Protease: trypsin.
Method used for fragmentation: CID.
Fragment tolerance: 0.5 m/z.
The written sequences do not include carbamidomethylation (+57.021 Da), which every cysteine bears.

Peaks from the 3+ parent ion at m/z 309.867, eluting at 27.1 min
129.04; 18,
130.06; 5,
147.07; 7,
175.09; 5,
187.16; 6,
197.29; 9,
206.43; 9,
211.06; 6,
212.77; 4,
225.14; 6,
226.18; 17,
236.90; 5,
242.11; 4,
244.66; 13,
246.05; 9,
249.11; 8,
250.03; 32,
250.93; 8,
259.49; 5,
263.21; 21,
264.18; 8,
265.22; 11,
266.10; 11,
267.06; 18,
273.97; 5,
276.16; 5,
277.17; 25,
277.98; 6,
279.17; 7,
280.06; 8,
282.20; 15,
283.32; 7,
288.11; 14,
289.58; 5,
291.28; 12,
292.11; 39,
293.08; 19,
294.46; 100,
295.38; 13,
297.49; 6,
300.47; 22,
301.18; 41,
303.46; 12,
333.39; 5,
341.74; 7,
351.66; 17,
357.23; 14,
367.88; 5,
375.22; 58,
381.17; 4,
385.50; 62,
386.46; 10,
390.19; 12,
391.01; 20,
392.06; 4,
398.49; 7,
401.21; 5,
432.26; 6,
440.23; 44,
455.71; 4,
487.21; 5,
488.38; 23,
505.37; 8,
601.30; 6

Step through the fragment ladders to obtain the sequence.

Taking the precursor at m/z 309.867 with its charge of 3+, we get a neutral mass of 926.579 Da.

The y ions, taken from the C-terminus, build up from water plus a proton (19.018):
y1 147.07: +128.05 = K/Q
y2 246.05: +98.98 = V
y3 375.22: +129.17 = E
y4 488.38: +113.16 = L/I
y5 601.30: +112.92 = L/I
From the last y ion up to MH+: 326.29 = maybe Y + Y

b series, reading in from the N-terminus, initial value a proton (1.007):
b2 226.18: +225.17 = a gap that could be K/Q + P
b4 440.23: +214.05 = a gap that could be D + V, or L/I + T

From b 226.18, y 601.30 and the neutral mass: 101.11 = T

The steps fix [225.17 Da]TLLEV(K/Q), where a mass stands for residues that they leave open. Mass does not tell L from I, so L stands for either.

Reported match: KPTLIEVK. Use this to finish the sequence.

- KP: calculated 225.148, observed 225.17
The whole peptide comes to 926.580 Da, against 926.579 measured.

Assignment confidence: 0.99
Annotated peaks: y1+ = 147.07, y2+ = 246.05, y3+ = 375.22, y4+ = 488.38, y4++ = 244.66, y5+ = 601.30, y5++ = 301.18, y6++ = 351.66, b2+ = 226.18, b4+ = 440.23, b5++ = 277.17, b6++ = 341.74, y1-H2O+ = 129.04, y3-H2O+ = 357.23